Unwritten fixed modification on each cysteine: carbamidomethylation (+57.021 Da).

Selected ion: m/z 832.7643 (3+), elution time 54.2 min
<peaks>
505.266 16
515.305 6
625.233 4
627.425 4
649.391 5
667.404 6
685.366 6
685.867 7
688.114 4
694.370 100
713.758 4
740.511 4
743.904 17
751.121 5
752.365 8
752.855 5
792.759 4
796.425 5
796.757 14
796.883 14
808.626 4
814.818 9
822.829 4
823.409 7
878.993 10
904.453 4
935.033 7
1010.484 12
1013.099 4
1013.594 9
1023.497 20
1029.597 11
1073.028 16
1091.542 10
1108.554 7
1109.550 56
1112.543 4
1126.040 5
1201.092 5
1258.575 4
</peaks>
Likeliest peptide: LYIDEQTFVPCTPLGIM[Oxidation]EILK
ID confidence: low
Observed mass: 2495.271 Da
Peak annotations:
<peaks>
505.266 16 b4
515.305 6 y9 2+
625.233 4 none
627.425 4 none
649.391 5 none
667.404 6 none
685.366 6 y12-H2O 2+
685.867 7 y12-H2O 2+ iso1
688.114 4 none
694.370 100 y12 2+
713.758 4 none
740.511 4 none
743.904 17 y13 2+
751.121 5 none
752.365 8 none
752.855 5 none
792.759 4 none
796.425 5 none
796.757 14 none
796.883 14 none
808.626 4 none
814.818 9 none
822.829 4 none
823.409 7 none
878.993 10 none
904.453 4 none
935.033 7 none
1010.484 12 b8
1013.099 4 none
1013.594 9 none
1023.497 20 none
1029.597 11 y9
1073.028 16 none
1091.542 10 b9-H2O
1108.554 7 none
1109.550 56 b9
1112.543 4 none
1126.040 5 none
1201.092 5 none
1258.575 4 none
</peaks>

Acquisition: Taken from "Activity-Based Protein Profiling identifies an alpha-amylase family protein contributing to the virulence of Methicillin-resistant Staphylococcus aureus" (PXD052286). The sample analysed here came from Staphylococcus aureus. Peptides were produced with trypsin as the protease. Instrument: LTQ Orbitrap; fragmentation: CID.